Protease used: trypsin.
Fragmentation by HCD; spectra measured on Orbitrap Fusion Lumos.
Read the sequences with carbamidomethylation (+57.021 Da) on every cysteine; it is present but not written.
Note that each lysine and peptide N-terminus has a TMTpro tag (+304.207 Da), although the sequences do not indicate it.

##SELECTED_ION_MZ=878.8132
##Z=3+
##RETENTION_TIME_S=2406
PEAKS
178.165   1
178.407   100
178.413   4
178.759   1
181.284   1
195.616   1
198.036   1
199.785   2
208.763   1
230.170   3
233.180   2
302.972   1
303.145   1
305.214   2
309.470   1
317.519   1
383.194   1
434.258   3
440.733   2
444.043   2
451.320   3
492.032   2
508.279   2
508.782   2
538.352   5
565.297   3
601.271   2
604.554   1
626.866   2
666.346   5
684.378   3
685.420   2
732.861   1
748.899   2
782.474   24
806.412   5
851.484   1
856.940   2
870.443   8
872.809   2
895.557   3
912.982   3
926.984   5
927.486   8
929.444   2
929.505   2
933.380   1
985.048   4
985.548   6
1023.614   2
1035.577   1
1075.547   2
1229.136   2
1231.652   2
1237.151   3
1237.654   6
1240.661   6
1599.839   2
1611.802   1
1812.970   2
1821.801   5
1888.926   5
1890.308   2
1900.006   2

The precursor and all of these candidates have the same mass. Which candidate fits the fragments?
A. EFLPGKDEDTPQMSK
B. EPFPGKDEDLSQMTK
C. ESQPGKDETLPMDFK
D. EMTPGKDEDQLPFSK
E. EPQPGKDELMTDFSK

The peptide is EMTPGKDEDQLPFSK (D).

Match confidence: near certain
Marked peaks: intact tag at 305.214, b1 at 434.258, y1 at 451.320, y2 at 538.352, b2 at 565.297, b6^2+ at 626.866, b3 at 666.346, b7^2+ at 684.378, y3 at 685.420, b8^2+ at 748.899, y4 at 782.474, b9^2+ at 806.412, b10^2+ at 870.443, p-18^3+ at 872.809, y5 at 895.557, b11^2+ at 926.984, b11^2+ isotope at 927.486, y12^2+ at 985.048, y12^2+ isotope at 985.548, y6 at 1023.614, y13^2+ at 1035.577